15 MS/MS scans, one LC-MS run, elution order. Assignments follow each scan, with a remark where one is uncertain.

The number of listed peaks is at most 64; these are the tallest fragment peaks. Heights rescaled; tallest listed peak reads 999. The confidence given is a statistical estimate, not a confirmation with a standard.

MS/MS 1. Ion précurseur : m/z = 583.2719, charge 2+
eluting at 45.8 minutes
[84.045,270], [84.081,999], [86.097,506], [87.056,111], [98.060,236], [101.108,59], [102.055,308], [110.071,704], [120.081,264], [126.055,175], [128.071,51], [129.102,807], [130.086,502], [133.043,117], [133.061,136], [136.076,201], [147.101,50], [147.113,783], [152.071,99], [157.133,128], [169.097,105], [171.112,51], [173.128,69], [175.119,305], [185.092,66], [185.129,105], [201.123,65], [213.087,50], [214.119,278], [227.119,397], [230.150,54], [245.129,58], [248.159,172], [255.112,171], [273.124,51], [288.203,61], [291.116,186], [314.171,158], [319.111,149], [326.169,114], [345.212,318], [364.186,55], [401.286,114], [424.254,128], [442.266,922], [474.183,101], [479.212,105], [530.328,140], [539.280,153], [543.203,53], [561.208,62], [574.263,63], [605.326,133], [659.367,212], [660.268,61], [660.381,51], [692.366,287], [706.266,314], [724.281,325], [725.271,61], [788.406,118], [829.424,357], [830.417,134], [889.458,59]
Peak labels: y1 +K at 147.113, y2 +T at 248.159, y3 +P at 345.212, y4 +P at 442.266, y5 +Y at 605.326, y6 +S at 692.366, y7 +H at 829.424, b3 +(+42.01)-M(+15.99)FH at 474.183, b4 +S at 561.208, b5 +Y at 724.281, y1-H2O at 129.102, y1-NH3 at 130.086, y2-H2O at 230.150, y4-H2O at 424.254, b2-CH4SO at 273.124, b2-H2O at 319.111, b4-H2O at 543.203, b5-H2O at 706.266, p-H2O 2+ at 574.263, imm. K-NH3 at 84.081, imm. K at 101.108, imm. H at 110.071, imm. F at 120.081, imm. Y at 136.076
Candidates:
- (+42.01)-M(+15.99)FHSYPPTK (likely)

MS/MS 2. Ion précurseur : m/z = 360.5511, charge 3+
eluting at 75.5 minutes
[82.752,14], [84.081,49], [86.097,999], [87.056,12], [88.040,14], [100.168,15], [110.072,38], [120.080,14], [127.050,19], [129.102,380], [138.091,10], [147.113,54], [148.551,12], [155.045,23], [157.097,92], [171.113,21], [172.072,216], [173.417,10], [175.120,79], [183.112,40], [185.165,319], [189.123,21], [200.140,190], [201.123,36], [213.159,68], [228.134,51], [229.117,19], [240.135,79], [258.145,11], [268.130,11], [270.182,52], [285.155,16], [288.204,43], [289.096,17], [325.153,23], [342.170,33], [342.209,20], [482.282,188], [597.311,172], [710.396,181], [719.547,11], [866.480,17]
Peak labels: y1 +R at 175.120, y2 +L at 288.204, y4 +GH at 482.282, y5 +D at 597.311, y6 +L at 710.396, y8 +GV at 866.480, b2 +VL at 213.159, b3 +G at 270.182, a2 at 185.165, internal GV-CO at 129.102, internal GV at 157.097, internal LG at 171.113, internal LD-CO at 201.123, internal LD at 229.117, imm. L/I at 86.097, imm. D at 88.040, imm. H at 110.072
Candidates:
- VLGVLDGHLR picked at isotope +1 (confident)
Residues the ladder does not order: V1-L2, G7-H8

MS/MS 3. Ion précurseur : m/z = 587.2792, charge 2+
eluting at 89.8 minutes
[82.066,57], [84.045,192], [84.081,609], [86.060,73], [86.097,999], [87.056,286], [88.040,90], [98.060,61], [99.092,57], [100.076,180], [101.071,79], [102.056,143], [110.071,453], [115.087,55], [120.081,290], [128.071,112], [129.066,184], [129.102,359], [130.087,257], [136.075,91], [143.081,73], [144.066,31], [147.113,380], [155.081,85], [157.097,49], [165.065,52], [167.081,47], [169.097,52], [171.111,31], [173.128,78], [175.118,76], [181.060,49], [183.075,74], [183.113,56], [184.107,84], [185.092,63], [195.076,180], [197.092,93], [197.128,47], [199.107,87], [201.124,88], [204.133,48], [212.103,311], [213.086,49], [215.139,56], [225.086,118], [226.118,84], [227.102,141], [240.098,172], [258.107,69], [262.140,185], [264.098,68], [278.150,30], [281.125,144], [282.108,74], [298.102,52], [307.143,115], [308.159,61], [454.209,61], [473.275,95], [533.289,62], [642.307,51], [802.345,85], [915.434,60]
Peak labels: y1 +K at 147.113, y2 +C(+57.02) at 307.143, y3 +F at 454.209, y6 +SNF at 802.345, y7 +I at 915.434, b2 +EQ at 258.107, y1-H2O at 129.102, y1-NH3 at 130.087, b2-H2O at 240.098, a1 at 102.056, imm. E-H2O at 84.045, imm. K-NH3 at 84.081, imm. L/I at 86.097, imm. N at 87.056, imm. Q at 101.071, imm. F at 120.081
Candidates:
- EQISNFFC(+57.02)K picked at isotope +1 (confident)
Taxon: Taeniopygia guttata
Residues the ladder does not order: E1-Q2, S4-F6

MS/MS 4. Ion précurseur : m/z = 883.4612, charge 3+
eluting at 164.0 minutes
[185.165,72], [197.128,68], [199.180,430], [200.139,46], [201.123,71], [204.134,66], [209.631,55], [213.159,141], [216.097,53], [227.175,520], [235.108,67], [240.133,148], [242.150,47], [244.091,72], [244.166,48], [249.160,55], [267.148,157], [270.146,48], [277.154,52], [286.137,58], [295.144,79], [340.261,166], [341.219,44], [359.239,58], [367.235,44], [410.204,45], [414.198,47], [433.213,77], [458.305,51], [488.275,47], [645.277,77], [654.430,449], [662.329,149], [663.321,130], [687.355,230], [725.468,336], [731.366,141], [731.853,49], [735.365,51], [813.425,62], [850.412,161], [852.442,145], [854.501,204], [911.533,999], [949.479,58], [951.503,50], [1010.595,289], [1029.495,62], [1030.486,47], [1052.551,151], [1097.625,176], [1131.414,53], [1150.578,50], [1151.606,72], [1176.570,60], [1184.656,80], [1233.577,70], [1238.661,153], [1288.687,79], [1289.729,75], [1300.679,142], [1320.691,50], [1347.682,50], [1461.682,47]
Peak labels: y3 +AIR at 359.239, y4 +V at 458.305, y6 +PV at 654.430, y7 +A at 725.468, y8 +E at 854.501, y9 +G at 911.533, y10 +V at 1010.595, y11 +S at 1097.625, y12 +S at 1184.656, b7 at 813.425, b9 +SE at 1029.495, b10 +F at 1176.570, b11 +G at 1233.577, b13 +LD at 1461.682, b13 2+ at 731.366, internal GLD at 286.137, internal APVV at 367.235
Candidates:
- KTFGHELSEFGLDSSVGEAPVVAIR picked at isotope +3 (confident)
Taxon: Taeniopygia guttata
Residues the ladder does not order: K1-L7, S8-E9, L12-D13, P20-V21, A23-R25

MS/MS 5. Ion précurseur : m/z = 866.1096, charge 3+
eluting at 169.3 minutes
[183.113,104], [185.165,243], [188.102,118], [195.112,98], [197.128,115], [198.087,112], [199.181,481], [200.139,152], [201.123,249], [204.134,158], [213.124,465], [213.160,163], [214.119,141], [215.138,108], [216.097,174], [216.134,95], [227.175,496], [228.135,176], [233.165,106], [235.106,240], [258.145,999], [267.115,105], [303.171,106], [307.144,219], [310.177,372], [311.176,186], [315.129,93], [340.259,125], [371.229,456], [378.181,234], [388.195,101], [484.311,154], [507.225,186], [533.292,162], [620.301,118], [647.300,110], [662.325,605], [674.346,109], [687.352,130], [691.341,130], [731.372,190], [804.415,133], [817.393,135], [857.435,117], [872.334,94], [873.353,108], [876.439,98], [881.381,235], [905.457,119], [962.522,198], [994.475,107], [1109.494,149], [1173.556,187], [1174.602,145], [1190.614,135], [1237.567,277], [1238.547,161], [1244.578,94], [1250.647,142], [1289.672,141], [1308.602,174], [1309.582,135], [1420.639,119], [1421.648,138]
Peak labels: y2 +C(+57.02)K at 307.144, y3 +A at 378.181, y4 +E at 507.225, y5 +L at 620.301, y7 +NM(+15.99) at 881.381, y8 +L at 994.475, y9 +D at 1109.494, y11 +GA at 1237.567, y12 +A at 1308.602, y13 +I at 1421.648, b3 +SAV at 258.145, b4 +L at 371.229, b5 +I at 484.311, y7-CH4SO at 817.393, y11-CH4SO at 1173.556, internal AGAD at 315.129
Candidates:
- SAVLISSKPGSFIAGADLNM(+15.99)LEAC(+57.02)K picked at isotope +1 (confident)
Residues the ladder does not order: S1-V3, S6-F12, G15-A16, N19-M20, C24-K25

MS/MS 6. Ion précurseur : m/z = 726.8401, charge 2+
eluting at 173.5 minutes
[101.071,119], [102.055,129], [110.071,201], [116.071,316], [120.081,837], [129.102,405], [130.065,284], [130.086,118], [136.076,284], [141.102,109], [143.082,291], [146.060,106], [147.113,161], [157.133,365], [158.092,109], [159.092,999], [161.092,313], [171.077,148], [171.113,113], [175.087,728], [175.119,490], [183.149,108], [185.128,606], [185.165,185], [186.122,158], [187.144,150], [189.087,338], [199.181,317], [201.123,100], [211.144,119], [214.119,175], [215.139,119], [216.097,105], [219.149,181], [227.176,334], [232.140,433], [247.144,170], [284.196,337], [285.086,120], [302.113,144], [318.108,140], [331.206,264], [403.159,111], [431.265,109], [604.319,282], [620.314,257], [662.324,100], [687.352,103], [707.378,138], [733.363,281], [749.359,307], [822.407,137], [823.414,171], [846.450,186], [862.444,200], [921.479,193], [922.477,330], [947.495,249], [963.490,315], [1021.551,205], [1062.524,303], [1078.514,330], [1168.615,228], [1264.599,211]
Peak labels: y1 +R at 175.119, y2 +G at 232.140, y3 +V at 331.206, y5 +SW at 604.319, y6 +E at 733.363, y7 +L at 846.450, y8 +T at 947.495, y9 +D at 1062.524, y10 +W(+15.99) at 1264.599, b2 +ST at 189.087, y1-NH3 at 158.092, b2-H2O at 171.077, a2 at 161.092, internal ESW at 403.159, imm. E at 102.055, imm. W at 159.092
Candidates:
- STW(+15.99)DTLESWVGR (possible)
- STWDTLESW(+15.99)VGR (unlikely)
Same sequence; the site is what is uncertain.

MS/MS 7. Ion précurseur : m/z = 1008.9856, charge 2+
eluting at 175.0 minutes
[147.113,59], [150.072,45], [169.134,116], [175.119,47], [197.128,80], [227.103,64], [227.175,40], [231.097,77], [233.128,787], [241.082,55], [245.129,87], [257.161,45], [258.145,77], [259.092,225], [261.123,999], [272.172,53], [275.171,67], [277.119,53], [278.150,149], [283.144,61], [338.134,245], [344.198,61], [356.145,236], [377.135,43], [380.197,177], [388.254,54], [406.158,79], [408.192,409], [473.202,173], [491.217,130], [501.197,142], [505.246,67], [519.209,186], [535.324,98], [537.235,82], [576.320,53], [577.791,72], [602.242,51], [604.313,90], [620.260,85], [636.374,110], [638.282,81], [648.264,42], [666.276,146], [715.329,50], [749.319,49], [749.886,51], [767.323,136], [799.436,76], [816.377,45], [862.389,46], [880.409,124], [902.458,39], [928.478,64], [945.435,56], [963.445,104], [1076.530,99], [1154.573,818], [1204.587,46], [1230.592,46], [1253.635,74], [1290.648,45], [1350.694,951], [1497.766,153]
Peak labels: y1 +K at 147.113, y2 +Q at 275.171, y3 +I at 388.254, y4 +F at 535.324, y5 +T at 636.374, y6 +Y at 799.436, y7 +E at 928.478, y9 +PE at 1154.573, y9 2+ at 577.791, y10 +V at 1253.635, y11 +P at 1350.694, y12 +F at 1497.766, b2 +EE at 259.092, b3 +P at 356.145, b4 +Y at 519.209, b5 +F at 666.276, y2-H2O at 257.161, y2-NH3 at 258.145, b2-H2O at 241.082, b3-H2O at 338.134, b4-H2O at 501.197, b5-H2O at 648.264, a2 at 231.097, a4 at 491.217, a5 at 638.282, internal PV-CO at 169.134, internal PV at 197.128, internal EP at 227.103, internal PY-CO at 233.128, internal FP at 245.129, internal PY at 261.123, internal FPV at 344.198, internal PYF at 408.192, internal PYFP at 505.246, internal EPYF at 537.235, internal PYFPV at 604.313, internal PEEYT at 620.260, internal PVPEEY at 715.329, internal PEEYTF at 767.323
Candidates:
- EEPYFPVPEEYTFIQK picked at isotope +1 (confident)
Taxon: Taeniopygia guttata
Residues the ladder does not order: P8-E9

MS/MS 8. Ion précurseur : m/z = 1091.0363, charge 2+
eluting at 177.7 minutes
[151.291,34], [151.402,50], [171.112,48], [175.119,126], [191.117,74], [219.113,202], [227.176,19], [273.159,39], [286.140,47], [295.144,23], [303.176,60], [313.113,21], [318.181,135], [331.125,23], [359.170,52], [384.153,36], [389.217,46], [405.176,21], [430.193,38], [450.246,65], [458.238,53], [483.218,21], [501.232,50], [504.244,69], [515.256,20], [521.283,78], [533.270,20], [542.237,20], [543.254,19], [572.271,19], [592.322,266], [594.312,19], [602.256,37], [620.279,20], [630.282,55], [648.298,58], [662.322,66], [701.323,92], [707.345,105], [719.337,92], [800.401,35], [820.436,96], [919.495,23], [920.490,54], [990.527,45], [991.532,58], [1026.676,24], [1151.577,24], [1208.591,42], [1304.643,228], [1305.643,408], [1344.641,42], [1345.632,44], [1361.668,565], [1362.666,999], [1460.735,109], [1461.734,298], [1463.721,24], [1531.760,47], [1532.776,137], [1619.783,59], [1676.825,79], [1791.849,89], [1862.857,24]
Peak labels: y1 +R at 175.119, y2 +Q at 303.176, y3 +F at 450.246, y4 +A at 521.283, y5 +A at 592.322, y6 +D at 707.345, y7 +L at 820.436, y8 +V at 919.495, y9 +A at 990.527, y12 +PGC(+57.02) at 1304.643, y13 +G at 1361.668, y14 +V at 1460.735, y15 +A at 1531.760, b2 +FA at 219.113, b3 +V at 318.181, b4 +A at 389.217, b5 +D at 504.244, b7 +GS at 648.298, b8 +A at 719.337, y13-NH3 at 1344.641, b6-H2O at 543.254, b7-H2O at 630.282, b8-H2O at 701.323, b9-H2O at 800.401, a2 at 191.117, internal AV at 171.112, internal VAD at 286.140, internal ADGS at 331.125, internal DAAF at 405.176, y9 iso1 at 991.532, y12 iso1 at 1305.643, y13 iso1 at 1362.666, y14 iso1 at 1461.734, y15 iso1 at 1532.776
Candidates:
- FAVADGSAVGPGC(+57.02)AVLDAAFQR picked at isotope +2 (confident)
Taxon: Taeniopygia guttata
Residues the ladder does not order: F1-A2, G6-S7, P11-C13

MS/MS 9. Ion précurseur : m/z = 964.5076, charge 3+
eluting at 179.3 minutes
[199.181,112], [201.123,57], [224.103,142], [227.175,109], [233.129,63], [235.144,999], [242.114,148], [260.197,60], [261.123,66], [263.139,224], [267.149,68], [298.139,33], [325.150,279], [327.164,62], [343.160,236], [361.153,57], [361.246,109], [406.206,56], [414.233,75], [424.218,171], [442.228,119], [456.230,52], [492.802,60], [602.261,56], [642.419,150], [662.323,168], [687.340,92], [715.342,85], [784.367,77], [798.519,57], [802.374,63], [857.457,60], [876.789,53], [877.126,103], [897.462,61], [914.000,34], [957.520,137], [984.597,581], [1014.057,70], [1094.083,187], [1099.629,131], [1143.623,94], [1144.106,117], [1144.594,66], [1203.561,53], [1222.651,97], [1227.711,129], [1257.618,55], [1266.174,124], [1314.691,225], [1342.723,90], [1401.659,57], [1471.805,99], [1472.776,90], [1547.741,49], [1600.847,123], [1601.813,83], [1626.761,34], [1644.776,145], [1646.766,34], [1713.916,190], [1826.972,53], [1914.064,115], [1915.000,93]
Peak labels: y15 at 1600.847, y16 +I at 1713.916, y16 2+ at 857.457, y17 +L at 1826.972, y17 2+ at 914.000
Candidates:
- MNFSPSISTPLISHPPGPPHAPHARSR picked at isotope +3 (possible)
- MN(+0.98)FSPSISTPLISHPPGPPHAPHARSR picked at isotope +2 (unlikely)
The 1 Da shift has two readings: isotope or deamidation.

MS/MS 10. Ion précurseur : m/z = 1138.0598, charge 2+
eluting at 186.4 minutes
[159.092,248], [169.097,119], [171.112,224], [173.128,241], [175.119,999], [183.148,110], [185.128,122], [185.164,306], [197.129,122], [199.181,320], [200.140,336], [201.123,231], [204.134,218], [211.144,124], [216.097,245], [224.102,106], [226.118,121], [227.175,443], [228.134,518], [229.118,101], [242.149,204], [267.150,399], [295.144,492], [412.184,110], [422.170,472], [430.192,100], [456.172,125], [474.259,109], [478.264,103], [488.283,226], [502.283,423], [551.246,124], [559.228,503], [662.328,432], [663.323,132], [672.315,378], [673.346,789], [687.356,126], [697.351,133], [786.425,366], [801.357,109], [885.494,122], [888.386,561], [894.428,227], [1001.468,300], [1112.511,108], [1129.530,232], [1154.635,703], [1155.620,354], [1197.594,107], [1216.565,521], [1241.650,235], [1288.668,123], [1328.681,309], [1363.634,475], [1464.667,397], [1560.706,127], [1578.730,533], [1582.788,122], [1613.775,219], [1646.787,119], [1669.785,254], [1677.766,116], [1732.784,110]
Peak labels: y1 +R at 175.119, y4 +PMV at 502.283, y6 +GN at 673.346, y7 +L at 786.425, y8 +V at 885.494, y11 +PTA at 1154.635, y12 +S at 1241.650, y13 +S at 1328.681, y16 +GNM(+15.99) at 1646.787, b2 +FF at 295.144, y16-CH4SO at 1582.788, a2 at 267.150
Candidates:
- FFVSFGNM(+15.99)SSPTAVLGNPMVR picked at isotope +1 (confident)
Residues the ladder does not order: V3-F5, G6-M8, P11-A13, G16-N17, P18-V20

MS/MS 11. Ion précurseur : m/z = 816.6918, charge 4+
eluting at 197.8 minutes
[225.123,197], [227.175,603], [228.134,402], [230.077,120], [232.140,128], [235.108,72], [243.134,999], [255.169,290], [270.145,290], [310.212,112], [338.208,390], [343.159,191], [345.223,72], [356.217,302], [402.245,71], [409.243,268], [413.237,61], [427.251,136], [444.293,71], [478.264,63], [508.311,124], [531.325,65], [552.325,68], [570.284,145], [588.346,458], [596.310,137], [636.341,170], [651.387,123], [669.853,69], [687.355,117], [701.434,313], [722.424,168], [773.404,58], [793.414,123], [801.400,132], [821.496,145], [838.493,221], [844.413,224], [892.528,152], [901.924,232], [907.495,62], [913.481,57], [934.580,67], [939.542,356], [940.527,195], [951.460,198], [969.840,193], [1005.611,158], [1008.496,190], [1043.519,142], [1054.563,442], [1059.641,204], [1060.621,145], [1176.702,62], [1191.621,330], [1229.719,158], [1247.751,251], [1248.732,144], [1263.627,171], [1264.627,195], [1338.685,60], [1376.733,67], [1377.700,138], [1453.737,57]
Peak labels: y2 +GR at 232.140, y3 +L at 345.223, y4 +V at 444.293, y5 +S at 531.325, y6 +G at 588.346, y7 +L at 701.434, y8 +H at 838.493, y9 +T at 939.542, y10 +D at 1054.563, y11 +H at 1191.621, y11 2+ at 596.310, y12 +F at 1338.685, y12 2+ at 669.853, y13 +D at 1453.737, y15 2+ +SF at 844.413, y16 2+ +D at 901.924, y17 2+ +V at 951.460, y19 2+ +AL at 1043.519, b2 +EL at 243.134, b3 +L at 356.217, b4 +A at 427.251, b11 at 1176.702, b12 +A at 1247.751, b2-H2O at 225.123, b3-H2O at 338.208, b4-H2O at 409.243, b5-H2O at 508.311, b10-H2O at 1059.641, b10-NH3 at 1060.621, b12-H2O at 1229.719, internal LL at 227.175, internal SF at 235.108
Candidates:
- ELLAVIRPNAVALVDSFDFHDTHLGSVLGR picked at isotope +2 (confident)
Taxon: Taeniopygia guttata
Residues the ladder does not order: E1-L2, V5-V11, S16-F17, G29-R30

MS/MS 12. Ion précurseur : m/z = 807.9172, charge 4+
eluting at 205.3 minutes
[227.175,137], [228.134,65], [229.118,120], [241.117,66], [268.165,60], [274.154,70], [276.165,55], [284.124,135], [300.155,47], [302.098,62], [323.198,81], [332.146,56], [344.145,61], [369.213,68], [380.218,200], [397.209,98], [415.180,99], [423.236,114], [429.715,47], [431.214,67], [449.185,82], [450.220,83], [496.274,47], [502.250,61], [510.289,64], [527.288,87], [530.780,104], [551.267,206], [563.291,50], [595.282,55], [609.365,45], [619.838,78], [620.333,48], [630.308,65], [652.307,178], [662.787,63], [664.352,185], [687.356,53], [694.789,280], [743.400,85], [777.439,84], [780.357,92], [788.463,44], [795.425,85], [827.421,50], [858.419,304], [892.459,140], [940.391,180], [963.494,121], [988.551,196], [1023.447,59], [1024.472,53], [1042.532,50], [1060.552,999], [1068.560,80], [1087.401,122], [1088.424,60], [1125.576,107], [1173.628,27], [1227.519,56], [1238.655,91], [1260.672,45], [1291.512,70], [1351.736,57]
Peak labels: y4 at 450.220, y5 +T at 551.267, y6 +I at 664.352, y7 +I at 777.439, y8 +D at 892.459, y9 +A at 963.494, y10 +P at 1060.552, y10 2+ at 530.780, y11 +L at 1173.628, y12 +S at 1260.672, b3 +GHH at 332.146, b4 +V at 431.214, b5 +A at 502.250, b6 +Q at 630.308, b7 +L at 743.400, b8 +D at 858.419, b8 2+ at 429.715, b10 +PL at 1068.560, b11 +G at 1125.576, b11 2+ at 563.291, b12 +I at 1238.655, b12 2+ at 619.838, b13 +L at 1351.736, y7-H2O 2+ at 380.218, y10-H2O at 1042.532, internal IL at 227.175, internal LD at 229.118, internal PLG at 268.165, internal PAD at 284.124, internal LDA at 300.155, internal DAD at 302.098, internal DLD at 344.145, internal SLPA at 369.213, internal LPAD at 397.209, internal LDAD at 415.180, internal PADII at 510.289
Candidates:
- GHHVAQLDPLGILDADLDSSLPADIITSTDK picked at isotope +1 (confident)
Taxon: Taeniopygia guttata
Residues the ladder does not order: G1-H3, P9-L10, D14-S19, S28-K31

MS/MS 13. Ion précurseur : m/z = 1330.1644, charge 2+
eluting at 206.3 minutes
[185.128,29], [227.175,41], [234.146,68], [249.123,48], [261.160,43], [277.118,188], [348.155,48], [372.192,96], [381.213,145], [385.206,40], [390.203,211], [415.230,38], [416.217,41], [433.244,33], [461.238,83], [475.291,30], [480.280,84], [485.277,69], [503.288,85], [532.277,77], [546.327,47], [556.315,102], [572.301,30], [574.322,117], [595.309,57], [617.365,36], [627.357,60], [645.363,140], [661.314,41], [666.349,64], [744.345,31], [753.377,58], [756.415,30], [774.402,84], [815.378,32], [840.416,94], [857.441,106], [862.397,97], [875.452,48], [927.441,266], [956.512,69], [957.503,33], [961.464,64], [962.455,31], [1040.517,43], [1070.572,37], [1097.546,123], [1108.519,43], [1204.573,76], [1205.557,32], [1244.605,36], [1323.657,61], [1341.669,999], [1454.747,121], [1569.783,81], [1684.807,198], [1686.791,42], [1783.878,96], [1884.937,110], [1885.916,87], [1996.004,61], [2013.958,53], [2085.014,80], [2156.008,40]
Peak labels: y2 +SK at 234.146, y3 +F at 381.213, y4 +V at 480.280, y5 +D at 595.309, y6 +A at 666.349, y7 +S at 753.377, y8 +S at 840.416, y9 +S at 927.441, y10 +I at 1040.517, y11 +G at 1097.546, y12 +F at 1244.605, y13 +P at 1341.669, y14 +I at 1454.747, y15 +D at 1569.783, y16 +D at 1684.807, y17 +V at 1783.878, y18 +T at 1884.937, y19 +E at 2013.958, y20 +A at 2085.014, b2 +EF at 277.118, b3 +L at 390.203, b4 +L at 503.288, b5 +A at 574.322, b6 +A at 645.363, b7 +E at 774.402, b8 +T at 875.452, b11 +VDD at 1204.573, y13-H2O at 1323.657, b3-H2O at 372.192, b4-H2O at 485.277, b5-H2O at 556.315, b6-H2O at 627.357, b8-H2O at 857.441, b9-H2O at 956.512, a2 at 249.123, a4 at 475.291, a5 at 546.327, a6 at 617.365, internal LA at 185.128, internal LL at 227.175, internal FL at 261.160, internal LAAE at 385.206
Candidates:
- EFLLAAETVDDIPFGISSSADVFSK picked at isotope +1 (confident)
Taxon: Taeniopygia guttata
Residues the ladder does not order: E1-F2, S24-K25

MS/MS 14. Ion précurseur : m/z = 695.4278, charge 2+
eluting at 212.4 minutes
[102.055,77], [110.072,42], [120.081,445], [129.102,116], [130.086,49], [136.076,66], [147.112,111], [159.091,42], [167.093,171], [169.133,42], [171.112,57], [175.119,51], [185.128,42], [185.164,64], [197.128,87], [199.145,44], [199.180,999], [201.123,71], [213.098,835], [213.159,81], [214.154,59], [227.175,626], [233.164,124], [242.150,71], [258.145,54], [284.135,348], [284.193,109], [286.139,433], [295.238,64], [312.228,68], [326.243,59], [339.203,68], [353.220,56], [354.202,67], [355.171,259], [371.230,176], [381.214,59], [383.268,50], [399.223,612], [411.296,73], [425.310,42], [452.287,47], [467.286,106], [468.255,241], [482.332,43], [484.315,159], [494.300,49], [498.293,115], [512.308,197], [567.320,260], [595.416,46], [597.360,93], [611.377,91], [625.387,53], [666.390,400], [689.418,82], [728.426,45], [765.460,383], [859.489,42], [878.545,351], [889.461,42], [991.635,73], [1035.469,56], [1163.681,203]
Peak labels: y1 +K at 147.112, b2 +VL at 213.159, b3 +L at 326.243, b6 +AID at 625.387, y1-H2O at 129.102, y1-NH3 at 130.086, a2 at 185.164, imm. H at 110.072
Candidates:
- VLLAIDAPRRHK picked at isotope +1 (unlikely)
- LILDGAPLIAIH(+15.99)K (unlikely)
More than one peptide fits the precursor and some of the fragments.

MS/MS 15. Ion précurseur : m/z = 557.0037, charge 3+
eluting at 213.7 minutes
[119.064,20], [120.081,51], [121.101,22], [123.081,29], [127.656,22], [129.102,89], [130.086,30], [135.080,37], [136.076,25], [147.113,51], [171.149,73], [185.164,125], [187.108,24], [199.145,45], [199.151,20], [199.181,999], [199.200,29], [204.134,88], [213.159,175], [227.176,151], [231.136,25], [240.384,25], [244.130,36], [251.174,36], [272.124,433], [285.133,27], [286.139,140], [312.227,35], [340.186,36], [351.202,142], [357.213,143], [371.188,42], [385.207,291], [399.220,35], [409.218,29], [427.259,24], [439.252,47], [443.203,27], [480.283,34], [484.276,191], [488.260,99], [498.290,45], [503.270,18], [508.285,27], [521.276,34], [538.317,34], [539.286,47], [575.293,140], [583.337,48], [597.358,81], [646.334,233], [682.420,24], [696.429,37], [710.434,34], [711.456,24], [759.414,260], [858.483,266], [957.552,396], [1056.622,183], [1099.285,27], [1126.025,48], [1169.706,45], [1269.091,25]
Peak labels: y1 +K at 147.113, y2 +G at 204.134, y3 +F at 351.202, y4 +H at 488.260, y5 +S at 575.293, y6 +A at 646.334, y7 +L at 759.414, y8 +V at 858.483, y9 +V at 957.552, y10 +V at 1056.622, y11 +L at 1169.706, b2 +LL at 227.176, b4 +GD at 399.220, b5 +V at 498.290, b7 +LV at 710.434, y1-H2O at 129.102, y1-NH3 at 130.086, y2-NH3 at 187.108, b5-H2O at 480.283, a2 at 199.181, internal VV-CO at 171.149, internal VL-CO at 185.164, internal VV at 199.145, internal VL at 213.159, internal GDV at 272.124, internal HF at 285.133, internal LGD at 286.139, internal VLV at 312.227, internal LGDV at 385.207, internal LASH at 409.218, internal ASHF at 443.203, imm. F at 120.081
Candidates:
- LLGDVLVVVLASHFGK picked at isotope +2 (confident)
Residues the ladder does not order: G3-D4

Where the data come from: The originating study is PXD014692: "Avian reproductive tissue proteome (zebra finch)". Sample: Taeniopygia guttata. Sample details: run type: fraction series; extract: RIPA buffer protein extract, SDS-PAGE in-gel tryptic digest. Proteolytic enzyme: trypsin. Precursors were fragmented using HCD; instrument: Q Exactive.